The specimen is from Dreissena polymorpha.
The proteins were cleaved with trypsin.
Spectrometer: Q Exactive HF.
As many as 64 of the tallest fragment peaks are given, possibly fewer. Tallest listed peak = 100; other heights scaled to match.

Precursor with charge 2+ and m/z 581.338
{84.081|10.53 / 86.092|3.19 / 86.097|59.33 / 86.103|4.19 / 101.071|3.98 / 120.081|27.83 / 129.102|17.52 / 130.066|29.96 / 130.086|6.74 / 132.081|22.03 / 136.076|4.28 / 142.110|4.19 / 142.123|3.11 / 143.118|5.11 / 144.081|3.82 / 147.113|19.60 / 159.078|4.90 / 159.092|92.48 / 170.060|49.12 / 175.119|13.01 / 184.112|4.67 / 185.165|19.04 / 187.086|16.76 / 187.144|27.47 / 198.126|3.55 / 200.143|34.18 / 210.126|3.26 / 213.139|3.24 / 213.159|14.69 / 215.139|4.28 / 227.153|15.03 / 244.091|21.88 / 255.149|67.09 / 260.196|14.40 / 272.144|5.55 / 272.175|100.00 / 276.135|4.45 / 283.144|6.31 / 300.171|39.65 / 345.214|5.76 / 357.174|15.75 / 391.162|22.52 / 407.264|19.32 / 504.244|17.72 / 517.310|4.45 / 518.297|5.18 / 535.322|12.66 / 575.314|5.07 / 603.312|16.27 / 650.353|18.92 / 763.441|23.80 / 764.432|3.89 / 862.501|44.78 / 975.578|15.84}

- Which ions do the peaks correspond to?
  * 147.113 = y1 +K
* 260.196 = y2 +I
* 407.264 = y3 +F
* 535.322 = y4 +Q
* 650.353 = y5 +D
* 763.441 = y6 +I
* 862.501 = y7 +V
* 975.578 = y8 +L
* 300.171 = b2 +WL
* 129.102 = y1-H2O
* 130.086 = y1-NH3
* 517.310 = y4-H2O
* 518.297 = y4-NH3
* 272.175 = a2
* 185.165 = int. LV-CO
* 213.159 = int. LV
* 244.091 = int. DQ
* 276.135 = int. QF
* 357.174 = int. IDQ
* 391.162 = int. DQF
* 504.244 = int. IDQF
* 84.081 = imm(K-NH3)
* 86.097 = imm(L/I)
* 101.071 = imm(Q)
* 120.081 = imm(F)
* 159.092 = imm(W)

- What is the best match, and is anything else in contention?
  WLVIDQFIK [very high, 99%]

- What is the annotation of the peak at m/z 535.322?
  The peak at m/z 535.322 is the ion y4, which here means the last 4 residues (QFIK), charge 1+.